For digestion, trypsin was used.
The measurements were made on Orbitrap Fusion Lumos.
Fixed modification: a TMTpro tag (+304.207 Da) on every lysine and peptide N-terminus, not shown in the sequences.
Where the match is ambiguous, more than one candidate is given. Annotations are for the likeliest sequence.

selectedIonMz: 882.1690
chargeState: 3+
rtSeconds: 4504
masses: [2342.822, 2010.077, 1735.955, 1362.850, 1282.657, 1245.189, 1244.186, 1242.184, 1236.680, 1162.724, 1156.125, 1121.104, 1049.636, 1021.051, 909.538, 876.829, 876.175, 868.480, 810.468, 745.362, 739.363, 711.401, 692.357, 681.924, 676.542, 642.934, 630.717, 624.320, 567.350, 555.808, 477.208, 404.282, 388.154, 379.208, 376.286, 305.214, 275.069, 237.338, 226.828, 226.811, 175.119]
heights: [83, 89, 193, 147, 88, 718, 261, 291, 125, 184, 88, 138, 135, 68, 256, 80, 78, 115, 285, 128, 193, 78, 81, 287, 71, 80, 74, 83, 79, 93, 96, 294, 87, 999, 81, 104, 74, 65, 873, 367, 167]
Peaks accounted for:
  175.119 y1
  1049.636 y7
  1162.724 y8
  1362.850 y10
  681.924 y10(2+)
  1735.955 y14
  868.480 y14(2+)
  1121.104 y19(2+)
  404.282 b1
  567.350 b2
  711.401 b4
  810.468 b5
  909.538 b6
  1282.657 b10
  376.286 a1
  876.175 p-H2O(3+)
  305.214 tag ion
Call: VYSGVVNSGDTVLNSVKAAR - 90%
Chemical formula: C103[13C]14H196N28[15N]4O36
Mass error: +0.4 ppm